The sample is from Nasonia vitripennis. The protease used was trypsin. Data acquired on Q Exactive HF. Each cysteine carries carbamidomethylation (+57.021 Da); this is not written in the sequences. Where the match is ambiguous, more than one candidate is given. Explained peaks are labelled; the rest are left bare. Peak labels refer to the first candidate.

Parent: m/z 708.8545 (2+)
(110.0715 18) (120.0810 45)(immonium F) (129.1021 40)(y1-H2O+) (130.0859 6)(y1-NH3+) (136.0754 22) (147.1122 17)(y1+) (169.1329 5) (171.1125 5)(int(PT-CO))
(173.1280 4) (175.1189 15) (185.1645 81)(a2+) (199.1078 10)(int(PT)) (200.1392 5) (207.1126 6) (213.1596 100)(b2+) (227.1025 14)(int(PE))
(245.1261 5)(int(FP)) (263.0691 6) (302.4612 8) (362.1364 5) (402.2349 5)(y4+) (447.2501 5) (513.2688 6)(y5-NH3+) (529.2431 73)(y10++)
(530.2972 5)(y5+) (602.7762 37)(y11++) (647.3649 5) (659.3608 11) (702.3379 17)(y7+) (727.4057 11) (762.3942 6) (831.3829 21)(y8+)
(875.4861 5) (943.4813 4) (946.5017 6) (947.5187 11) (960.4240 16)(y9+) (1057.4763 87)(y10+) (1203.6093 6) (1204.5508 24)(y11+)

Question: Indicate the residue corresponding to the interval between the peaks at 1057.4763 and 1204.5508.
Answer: The spacing comes out at 147.0745. That corresponds to phenylalanine (F), residue mass 147.0684.

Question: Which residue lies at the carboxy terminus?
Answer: The residue is lysine (K).

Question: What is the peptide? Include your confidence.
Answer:
#1 IVFPEEGDQGPTK (firm, 99%)

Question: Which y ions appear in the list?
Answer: y1, y4, y5, y7, y8, y9, y10 and y11.

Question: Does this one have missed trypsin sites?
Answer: None were missed.

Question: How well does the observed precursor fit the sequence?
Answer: That is an error of +0.8 ppm, since the calculated m/z is 708.8539.

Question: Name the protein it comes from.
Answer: J domain-containing protein (100117252, A0A7M7TCG5), residues 230 to 242.